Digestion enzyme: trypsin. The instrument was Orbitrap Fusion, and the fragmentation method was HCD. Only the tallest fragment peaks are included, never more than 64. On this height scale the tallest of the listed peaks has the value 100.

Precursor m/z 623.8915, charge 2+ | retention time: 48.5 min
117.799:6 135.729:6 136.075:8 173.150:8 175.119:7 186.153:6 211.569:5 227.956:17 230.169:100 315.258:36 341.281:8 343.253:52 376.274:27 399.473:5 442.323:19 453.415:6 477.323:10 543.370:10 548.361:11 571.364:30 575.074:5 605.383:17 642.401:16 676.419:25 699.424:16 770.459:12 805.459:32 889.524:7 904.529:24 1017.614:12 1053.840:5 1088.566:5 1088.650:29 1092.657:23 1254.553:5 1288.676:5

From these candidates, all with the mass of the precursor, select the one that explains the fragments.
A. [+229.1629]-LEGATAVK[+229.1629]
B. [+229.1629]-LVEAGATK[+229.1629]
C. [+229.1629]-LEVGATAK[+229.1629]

Option: B; peptide: [+229.1629]-LVEAGATK[+229.1629]. Tally of matched b and y ions: 3 for A, 13 for B and 7 for C.

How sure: secure, 99%
Annotated peaks: whole tag 230.169 | a1 315.258 | b1 343.253 | y1 376.274 | b2 442.323 | y2 477.323 | a3 543.370 | y3 548.361 | b3 571.364 | y4 605.383 | b4 642.401 | y5 676.419 | b5 699.424 | b6 770.459 | y6 805.459 | y7 904.529